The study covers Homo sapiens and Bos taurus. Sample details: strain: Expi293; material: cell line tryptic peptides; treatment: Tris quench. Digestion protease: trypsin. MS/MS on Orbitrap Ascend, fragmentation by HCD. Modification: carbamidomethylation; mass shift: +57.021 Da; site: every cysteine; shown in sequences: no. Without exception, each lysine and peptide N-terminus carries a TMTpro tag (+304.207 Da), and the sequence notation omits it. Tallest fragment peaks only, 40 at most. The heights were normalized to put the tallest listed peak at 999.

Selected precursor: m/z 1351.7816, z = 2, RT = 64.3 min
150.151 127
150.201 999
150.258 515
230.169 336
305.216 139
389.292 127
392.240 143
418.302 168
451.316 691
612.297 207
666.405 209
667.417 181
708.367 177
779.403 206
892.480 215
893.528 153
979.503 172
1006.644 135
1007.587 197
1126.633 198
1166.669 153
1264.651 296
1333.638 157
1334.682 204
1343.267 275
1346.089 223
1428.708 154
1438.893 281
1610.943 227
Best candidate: SQGMALSLGDKINLSQK (0.99)
PTMs: only the fixed ones
Calculated monoisotopic mass: 2701.5618 Da
Error: -4.9 ppm
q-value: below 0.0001
Observed mass: 2701.549 Da
Fragment annotation:
  392.24 b1
  451.32 y1
  666.41 y3
  708.37 b4
  779.40 b5
  892.48 b6
  893.53 y5
  979.50 b7
  1126.63 b16 2+
  1264.65 b10
  1343.27 p-NH3 2+
  1438.89 y7
  1610.94 y9